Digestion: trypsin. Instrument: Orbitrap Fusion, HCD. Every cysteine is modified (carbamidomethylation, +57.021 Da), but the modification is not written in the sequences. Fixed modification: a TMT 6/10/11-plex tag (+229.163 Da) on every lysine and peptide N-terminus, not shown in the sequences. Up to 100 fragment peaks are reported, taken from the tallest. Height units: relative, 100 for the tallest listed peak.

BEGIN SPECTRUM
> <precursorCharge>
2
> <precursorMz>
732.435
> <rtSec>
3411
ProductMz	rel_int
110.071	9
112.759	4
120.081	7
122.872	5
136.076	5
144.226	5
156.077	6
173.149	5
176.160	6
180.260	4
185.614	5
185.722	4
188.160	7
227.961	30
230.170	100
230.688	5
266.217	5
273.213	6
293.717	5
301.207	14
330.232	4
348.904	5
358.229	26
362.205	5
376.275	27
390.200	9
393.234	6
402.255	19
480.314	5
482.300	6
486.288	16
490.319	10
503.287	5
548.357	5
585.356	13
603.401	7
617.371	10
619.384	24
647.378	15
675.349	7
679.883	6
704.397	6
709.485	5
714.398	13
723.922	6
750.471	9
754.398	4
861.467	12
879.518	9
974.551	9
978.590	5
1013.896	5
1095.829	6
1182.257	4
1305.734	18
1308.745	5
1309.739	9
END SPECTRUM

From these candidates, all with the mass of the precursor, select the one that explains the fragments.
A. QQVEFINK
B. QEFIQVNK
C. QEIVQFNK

A = QQVEFINK.

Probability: 0.99
Ion assignments: 120.081: immonium F; 230.170: whole tag; 330.232: a1; 358.229: b1; 376.275: y1; 390.200: internal EFI; 486.288: b2; 490.319: y2; 585.356: b3; 603.401: y3; 714.398: b4; 723.922: p-NH3 2+; 750.471: y4; 861.467: b5; 879.518: y5; 974.551: b6; 978.590: y6